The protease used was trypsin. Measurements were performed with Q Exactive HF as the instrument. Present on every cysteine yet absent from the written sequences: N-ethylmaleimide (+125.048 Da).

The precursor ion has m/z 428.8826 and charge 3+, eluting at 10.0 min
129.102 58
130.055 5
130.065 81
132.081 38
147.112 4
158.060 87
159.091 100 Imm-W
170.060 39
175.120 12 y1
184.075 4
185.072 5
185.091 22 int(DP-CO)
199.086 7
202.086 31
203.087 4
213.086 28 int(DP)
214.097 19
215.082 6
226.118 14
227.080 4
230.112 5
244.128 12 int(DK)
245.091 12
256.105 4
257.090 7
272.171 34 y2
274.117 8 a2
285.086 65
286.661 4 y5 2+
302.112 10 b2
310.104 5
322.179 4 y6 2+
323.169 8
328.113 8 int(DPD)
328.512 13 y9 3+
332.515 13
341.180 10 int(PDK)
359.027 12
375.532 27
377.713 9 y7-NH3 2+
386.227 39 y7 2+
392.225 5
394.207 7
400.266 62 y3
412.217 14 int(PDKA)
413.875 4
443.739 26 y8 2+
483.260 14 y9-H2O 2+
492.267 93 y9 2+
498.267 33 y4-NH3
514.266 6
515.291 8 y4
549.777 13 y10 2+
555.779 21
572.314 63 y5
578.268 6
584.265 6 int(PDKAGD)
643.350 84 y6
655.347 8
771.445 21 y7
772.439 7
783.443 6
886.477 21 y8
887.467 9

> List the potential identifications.
WDPDKAGDKPR
Probability: 0.99
Other possibilities: -